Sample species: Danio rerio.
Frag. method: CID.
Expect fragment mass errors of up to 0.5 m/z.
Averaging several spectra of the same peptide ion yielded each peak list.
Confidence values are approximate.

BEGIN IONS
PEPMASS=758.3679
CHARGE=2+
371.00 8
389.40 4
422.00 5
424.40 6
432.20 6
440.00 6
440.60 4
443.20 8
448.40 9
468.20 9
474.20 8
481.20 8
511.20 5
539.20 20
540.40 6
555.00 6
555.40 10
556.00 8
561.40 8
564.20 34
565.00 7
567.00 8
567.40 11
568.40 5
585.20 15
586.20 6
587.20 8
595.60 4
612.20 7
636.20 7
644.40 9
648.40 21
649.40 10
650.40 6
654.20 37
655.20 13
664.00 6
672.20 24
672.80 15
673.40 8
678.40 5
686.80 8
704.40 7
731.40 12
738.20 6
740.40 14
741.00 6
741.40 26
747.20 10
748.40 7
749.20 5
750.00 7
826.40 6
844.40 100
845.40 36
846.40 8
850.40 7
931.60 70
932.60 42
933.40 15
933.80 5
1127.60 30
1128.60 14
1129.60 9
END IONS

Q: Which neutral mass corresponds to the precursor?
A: Subtract 1.00728 from the m/z and multiply the result by 2: 1514.721 Da.

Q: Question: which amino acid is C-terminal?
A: Arginine, i.e. R.

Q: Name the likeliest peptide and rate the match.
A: ESGDPVSPVSSPTTR
Estimated probability: 99%

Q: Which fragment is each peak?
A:
- 371.00: b(4)-18
- 468.20: b(5)-18
- 474.20: y(4)
- 555.40: y(11)-18(2+)
- 561.40: y(5)
- 564.20: y(11)(2+)
- 585.20: b(6)
- 586.20: b(6)+i
- 648.40: y(6)
- 649.40: y(6)+i
- 654.20: b(7)-18
- 655.20: b(7)-18+i
- 672.20: b(7)
- 826.40: y(8)-18
- 844.40: y(8)
- 845.40: y(8)+i
- 850.40: b(9)-18
- 931.60: y(9)
- 932.60: y(9)+i
- 1127.60: y(11)
- 1128.60: y(11)+i

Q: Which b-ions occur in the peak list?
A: b6 and b7.

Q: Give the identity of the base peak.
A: The peak at m/z 844.40 is y(8): the last 8 residues (PVSSPTTR), charge 1+.